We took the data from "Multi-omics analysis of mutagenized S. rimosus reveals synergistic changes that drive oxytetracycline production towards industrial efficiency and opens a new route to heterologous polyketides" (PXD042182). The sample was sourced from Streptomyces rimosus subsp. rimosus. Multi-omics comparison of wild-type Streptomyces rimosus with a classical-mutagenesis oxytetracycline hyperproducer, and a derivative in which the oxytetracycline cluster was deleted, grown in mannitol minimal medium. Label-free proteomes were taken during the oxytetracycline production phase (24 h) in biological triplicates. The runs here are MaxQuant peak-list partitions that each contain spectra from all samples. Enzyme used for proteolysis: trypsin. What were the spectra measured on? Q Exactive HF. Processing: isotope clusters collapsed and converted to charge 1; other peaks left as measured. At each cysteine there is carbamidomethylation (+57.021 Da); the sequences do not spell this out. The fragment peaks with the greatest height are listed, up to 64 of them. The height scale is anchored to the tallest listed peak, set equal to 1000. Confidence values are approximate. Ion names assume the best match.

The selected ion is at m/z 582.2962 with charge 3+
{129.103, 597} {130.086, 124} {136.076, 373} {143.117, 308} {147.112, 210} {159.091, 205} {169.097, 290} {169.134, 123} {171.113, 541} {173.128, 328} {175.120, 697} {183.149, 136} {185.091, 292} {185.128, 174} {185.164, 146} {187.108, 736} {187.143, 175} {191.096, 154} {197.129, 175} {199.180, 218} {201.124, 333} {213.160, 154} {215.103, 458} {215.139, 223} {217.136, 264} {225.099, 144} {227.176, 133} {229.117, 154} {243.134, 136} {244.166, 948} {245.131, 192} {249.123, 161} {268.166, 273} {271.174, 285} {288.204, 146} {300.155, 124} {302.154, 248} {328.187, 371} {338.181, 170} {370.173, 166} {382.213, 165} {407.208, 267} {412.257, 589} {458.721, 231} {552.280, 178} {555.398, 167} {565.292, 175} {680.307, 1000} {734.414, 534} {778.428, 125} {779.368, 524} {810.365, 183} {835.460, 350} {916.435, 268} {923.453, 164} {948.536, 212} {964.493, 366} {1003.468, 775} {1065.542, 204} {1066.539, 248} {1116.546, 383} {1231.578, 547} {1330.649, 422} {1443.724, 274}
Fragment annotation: 175.12 (y1 +R) | 407.21 (y3 +TM) | 680.31 (y6 +SAD) | 779.37 (y7 +V) | 916.44 (y8 +H) | 458.72 (y8(2+)) | 1003.47 (y9 +S) | 1116.55 (y10 +L) | 1231.58 (y11 +D) | 1330.65 (y12 +V) | 1443.72 (y13 +L) | 171.11 (b2 +LG) | 302.15 (b3 +M) | 143.12 (a2) | 328.19 (internal LVD) | 338.18 (internal LSH)
Proposed sequence: LGMLVDLSHVSADTMR (0.99)
Modified residues: none
Chemical formula: C73H125N21O24S2
Calculated monoisotopic mass: 1743.8648 Da
Precursor mass error: +1.1 ppm
Share of listed intensity explained: 36%
Bond coverage: 11 of 15
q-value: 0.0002
Order taken from the database: L1-G2, S11-D13, T14-M15